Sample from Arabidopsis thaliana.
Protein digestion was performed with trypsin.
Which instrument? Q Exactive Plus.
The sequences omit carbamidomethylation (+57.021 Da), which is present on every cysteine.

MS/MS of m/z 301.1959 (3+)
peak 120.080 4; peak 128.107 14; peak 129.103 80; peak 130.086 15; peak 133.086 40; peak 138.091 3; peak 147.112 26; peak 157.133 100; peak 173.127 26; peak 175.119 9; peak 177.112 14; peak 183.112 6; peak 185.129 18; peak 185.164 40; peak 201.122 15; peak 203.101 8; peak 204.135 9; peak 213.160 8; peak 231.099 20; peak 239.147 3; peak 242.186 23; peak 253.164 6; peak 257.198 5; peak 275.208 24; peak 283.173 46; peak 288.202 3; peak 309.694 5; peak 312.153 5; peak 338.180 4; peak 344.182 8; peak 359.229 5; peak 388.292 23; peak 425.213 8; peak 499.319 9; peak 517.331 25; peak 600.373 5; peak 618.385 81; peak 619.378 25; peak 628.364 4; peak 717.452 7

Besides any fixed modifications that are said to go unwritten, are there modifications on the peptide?
No, none.

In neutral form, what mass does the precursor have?
The expression (m/z − 1.00728) × 3 evaluates to 900.566 Da.

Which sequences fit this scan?
ALVTELKK 0.99

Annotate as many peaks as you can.
129.103: y1-H2O
130.086: y1-NH3
147.112: y1
157.133: a2
173.127: int. VT-CO
183.112: int. VT-H2O
185.129: b2
185.164: int. LV-CO
201.122: int. VT
203.101: int. TE-CO
213.160: int. LV
231.099: int. TE
242.186: int. LK
257.198: y2-H2O
275.208: y2
309.694: y5++
344.182: int. TEL
359.229: y6++
388.292: y3
499.319: y4-H2O
517.331: y4
600.373: y5-H2O
618.385: y5
717.452: y6